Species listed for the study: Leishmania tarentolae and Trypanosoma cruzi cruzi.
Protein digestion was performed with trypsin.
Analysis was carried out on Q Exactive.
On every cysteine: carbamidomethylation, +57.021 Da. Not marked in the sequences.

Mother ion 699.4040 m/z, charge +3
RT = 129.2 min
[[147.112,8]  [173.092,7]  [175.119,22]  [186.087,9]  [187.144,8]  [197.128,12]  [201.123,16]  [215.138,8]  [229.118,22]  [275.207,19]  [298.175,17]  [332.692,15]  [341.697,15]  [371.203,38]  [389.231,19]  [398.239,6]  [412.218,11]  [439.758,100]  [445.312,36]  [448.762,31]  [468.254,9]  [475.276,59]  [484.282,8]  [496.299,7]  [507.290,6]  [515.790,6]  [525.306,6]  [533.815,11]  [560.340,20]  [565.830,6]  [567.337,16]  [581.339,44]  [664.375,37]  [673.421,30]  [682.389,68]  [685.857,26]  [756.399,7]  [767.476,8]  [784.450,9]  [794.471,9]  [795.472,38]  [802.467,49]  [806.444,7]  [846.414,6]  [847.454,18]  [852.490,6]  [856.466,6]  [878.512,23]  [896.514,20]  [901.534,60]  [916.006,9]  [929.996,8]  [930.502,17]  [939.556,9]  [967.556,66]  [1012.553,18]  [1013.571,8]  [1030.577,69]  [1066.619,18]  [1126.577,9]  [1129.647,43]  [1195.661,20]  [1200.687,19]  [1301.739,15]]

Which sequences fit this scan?
RVDPLTLTAVEVEIDGIKK - 0.99

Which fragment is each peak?
147.112 is y(1) | 275.207 is y(2) | 445.312 is y(4) | 560.340 is y(5) | 673.421 is y(6) | 802.467 is y(7) | 901.534 is y(8) | 1030.577 is y(9) | 515.790 is y(9)(2+) | 1129.647 is y(10) | 1200.687 is y(11) | 1301.739 is y(12) | 371.203 is b(3) | 468.254 is b(4) | 581.339 is b(5) | 682.389 is b(6) | 341.697 is b(6)(2+) | 795.472 is b(7) | 398.239 is b(7)(2+) | 896.514 is b(8) | 448.762 is b(8)(2+) | 967.556 is b(9) | 484.282 is b(9)(2+) | 1066.619 is b(10) | 533.815 is b(10)(2+) | 1195.661 is b(11) | 784.450 is y(7)-H2O | 664.375 is b(6)-H2O | 332.692 is b(6)-H2O(2+) | 389.231 is b(7)-H2O(2+) | 878.512 is b(8)-H2O | 439.758 is b(8)-H2O(2+) | 475.276 is b(9)-H2O(2+) | 525.306 is b(10)-NH3(2+) | 767.476 is a(7) | 939.556 is a(9) | 173.092 is int(TA) | 187.144 is int(LT-CO) | 197.128 is int(LT-H2O) | 201.123 is int(VE-CO) | 215.138 is int(LT) | 229.118 is int(VE)